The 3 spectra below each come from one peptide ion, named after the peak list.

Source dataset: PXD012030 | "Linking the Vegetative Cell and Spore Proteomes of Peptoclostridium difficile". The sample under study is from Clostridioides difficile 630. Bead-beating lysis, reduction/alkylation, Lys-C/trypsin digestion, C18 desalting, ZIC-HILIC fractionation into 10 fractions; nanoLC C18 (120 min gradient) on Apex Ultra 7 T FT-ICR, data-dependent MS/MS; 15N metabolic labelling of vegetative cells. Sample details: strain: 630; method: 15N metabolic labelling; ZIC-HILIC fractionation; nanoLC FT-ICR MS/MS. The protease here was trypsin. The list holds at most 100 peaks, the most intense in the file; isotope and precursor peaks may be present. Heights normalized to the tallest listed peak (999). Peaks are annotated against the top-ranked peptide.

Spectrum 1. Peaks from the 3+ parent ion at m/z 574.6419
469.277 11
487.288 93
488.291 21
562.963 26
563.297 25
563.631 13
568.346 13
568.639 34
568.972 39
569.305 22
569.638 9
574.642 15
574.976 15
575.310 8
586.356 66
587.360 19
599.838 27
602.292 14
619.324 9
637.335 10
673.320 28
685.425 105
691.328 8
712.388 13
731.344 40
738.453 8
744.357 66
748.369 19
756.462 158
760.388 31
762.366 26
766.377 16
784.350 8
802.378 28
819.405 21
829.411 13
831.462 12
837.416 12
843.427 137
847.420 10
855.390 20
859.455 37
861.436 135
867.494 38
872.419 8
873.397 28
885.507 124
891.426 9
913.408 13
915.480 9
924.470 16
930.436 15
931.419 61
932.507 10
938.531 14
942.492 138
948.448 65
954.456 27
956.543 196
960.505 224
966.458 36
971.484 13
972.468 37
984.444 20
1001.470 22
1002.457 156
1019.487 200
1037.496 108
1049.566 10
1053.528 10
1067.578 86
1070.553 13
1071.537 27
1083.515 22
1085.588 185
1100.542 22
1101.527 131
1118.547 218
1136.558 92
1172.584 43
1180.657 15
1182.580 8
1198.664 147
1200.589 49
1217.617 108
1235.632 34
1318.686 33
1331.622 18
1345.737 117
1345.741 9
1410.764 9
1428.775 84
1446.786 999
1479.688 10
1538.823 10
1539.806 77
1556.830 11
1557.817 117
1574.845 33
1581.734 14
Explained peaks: 487.288 -> y4; 586.356 -> y5; 685.425 -> y6; 756.462 -> y7; 885.507 -> y8; 956.543 -> y9; 1085.588 -> y10; 1198.664 -> y11; 599.838 -> y11^2; 1345.737 -> y12; 1446.786 -> y13; 1574.845 -> y14; 637.335 -> b5; 766.377 -> b6; 837.416 -> b7; 966.458 -> b8; 1037.496 -> b9; 1136.558 -> b10; 1235.632 -> b11; 469.277 -> y4-H2O; 568.346 -> y5-H2O; 738.453 -> y7-H2O; 867.494 -> y8-H2O; 938.531 -> y9-H2O; 1067.578 -> y10-H2O; 1180.657 -> y11-H2O; 1428.775 -> y13-H2O; 1556.830 -> y14-H2O; 619.324 -> b5-H2O; 748.369 -> b6-H2O; 819.405 -> b7-H2O; 948.448 -> b8-H2O; 1019.487 -> b9-H2O; 1118.547 -> b10-H2O; 1217.617 -> b11-H2O; 568.639 -> precursor-H2O^3; 568.972 -> precursor-NH3^3; 574.642 -> precursor^3; 488.291 -> y4 isotope; 569.305 -> precursor-NH3^3 isotope; 569.638 -> precursor-NH3^3 2nd isotope; 574.976 -> precursor^3 isotope; 575.310 -> precursor^3 2nd isotope; 587.360 -> y5 isotope
Candidates, best first:
  FQTFIEAEAVVPDKK (almost certain)
Chemical formula: C80H124N18O24
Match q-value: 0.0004
Taxon: Clostridioides difficile

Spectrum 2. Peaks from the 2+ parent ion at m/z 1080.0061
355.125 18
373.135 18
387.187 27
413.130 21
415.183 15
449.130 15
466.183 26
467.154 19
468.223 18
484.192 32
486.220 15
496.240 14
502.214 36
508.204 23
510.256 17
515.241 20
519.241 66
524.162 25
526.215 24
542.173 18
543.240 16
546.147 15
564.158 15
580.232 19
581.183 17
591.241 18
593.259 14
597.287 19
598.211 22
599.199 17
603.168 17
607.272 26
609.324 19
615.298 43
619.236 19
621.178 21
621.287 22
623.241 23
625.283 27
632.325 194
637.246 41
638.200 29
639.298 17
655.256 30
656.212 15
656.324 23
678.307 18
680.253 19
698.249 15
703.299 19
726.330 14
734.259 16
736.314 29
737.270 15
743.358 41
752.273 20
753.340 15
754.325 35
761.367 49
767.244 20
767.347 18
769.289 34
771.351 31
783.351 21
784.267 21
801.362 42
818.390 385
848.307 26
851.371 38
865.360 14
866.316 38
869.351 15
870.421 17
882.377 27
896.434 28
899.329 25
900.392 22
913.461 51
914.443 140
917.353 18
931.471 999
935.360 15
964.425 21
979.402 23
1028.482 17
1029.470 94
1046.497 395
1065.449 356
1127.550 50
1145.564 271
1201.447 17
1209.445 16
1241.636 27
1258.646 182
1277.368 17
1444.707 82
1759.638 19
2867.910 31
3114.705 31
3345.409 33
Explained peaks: 519.241 -> y4; 632.325 -> y5; 761.367 -> y6; 818.390 -> y7; 931.471 -> y8; 1046.497 -> y9; 1145.564 -> y10; 1258.646 -> y11; 1444.707 -> y13; 387.187 -> y3-H2O; 502.214 -> y4-NH3; 615.298 -> y5-NH3; 743.358 -> y6-H2O; 801.362 -> y7-NH3; 913.461 -> y8-H2O; 914.443 -> y8-NH3; 1028.482 -> y9-H2O; 1029.470 -> y9-NH3; 515.241 -> y9-NH3^2; 1127.550 -> y10-H2O; 1241.636 -> y11-NH3; 355.125 -> internal NEE-H2O; 373.135 -> internal NEE; 415.183 -> internal DGEI; 486.220 -> internal ELNE
Candidates, best first:
  VQNEEDGEIVDLGELNEEK (almost certain)
Chemical formula: C89H143N23O39
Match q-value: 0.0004
Taxon: Clostridioides difficile

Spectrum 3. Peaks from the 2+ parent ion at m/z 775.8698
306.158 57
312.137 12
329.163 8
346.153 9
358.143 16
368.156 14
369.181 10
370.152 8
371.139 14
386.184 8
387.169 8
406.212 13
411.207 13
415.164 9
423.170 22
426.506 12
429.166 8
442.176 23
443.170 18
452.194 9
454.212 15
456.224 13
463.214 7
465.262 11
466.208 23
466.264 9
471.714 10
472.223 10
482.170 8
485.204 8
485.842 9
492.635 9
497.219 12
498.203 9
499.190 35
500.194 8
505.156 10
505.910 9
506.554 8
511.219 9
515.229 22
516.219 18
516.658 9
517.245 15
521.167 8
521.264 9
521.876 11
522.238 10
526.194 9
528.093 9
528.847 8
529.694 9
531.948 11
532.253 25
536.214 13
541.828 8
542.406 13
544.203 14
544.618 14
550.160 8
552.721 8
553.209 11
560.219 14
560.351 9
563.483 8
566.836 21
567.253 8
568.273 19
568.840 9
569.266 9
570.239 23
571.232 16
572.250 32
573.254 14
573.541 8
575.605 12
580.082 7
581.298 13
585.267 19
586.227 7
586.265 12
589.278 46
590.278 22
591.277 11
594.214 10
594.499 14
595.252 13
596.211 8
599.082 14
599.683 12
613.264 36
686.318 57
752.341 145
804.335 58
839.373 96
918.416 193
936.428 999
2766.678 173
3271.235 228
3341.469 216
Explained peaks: 306.158 -> y2; 532.253 -> y4; 589.278 -> y5; 752.341 -> y6; 839.373 -> y7; 936.428 -> y8; 515.229 -> y4-NH3; 572.250 -> y5-NH3; 918.416 -> y8-H2O; 358.143 -> internal PEM; 415.164 -> internal GPEM; 573.254 -> y5-NH3 isotope; 590.278 -> y5 isotope; 591.277 -> y5 2nd isotope
Candidates, best first:
  EVSWLPSYGPEMR (almost certain)
Chemical formula: C70H103N17O21S
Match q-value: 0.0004
Taxon: Clostridioides difficile